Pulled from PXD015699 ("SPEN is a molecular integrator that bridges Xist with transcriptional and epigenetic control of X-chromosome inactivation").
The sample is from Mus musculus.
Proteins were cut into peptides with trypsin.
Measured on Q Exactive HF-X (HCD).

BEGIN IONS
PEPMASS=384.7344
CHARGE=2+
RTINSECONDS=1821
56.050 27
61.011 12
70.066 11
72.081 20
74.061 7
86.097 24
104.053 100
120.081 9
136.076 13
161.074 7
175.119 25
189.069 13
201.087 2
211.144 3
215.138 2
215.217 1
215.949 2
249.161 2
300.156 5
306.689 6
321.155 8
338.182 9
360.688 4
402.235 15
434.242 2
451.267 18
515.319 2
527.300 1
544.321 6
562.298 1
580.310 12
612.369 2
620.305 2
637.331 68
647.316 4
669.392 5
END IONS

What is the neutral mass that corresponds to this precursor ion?
The neutral mass is 767.454 Da, from (m/z − 1.00728) × 2.

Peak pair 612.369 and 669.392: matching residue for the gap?
The observed gap, 57.023, agrees with the residue mass of glycine (G), 57.021.

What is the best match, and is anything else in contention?
* VGPLPGTK [99%]

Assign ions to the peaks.
y4 402.24; y5 515.32; y6 612.37; y6^2+ 306.69; y7 669.39; y5-H2O^2+ 249.16; imm. P 70.07; imm. V 72.08; imm. T 74.06; imm. L/I 86.10

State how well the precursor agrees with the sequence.
Calculation gives m/z 384.7343, hence an error of +0.1 ppm.

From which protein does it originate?
F-box only protein 5 (Fbxo5, Q7TSG3), residues 405 to 412.

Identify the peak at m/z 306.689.
Ion: y6^2+. m/z: 306.689. Corresponds to the last 6 residues (PLPGTK), charge 2+.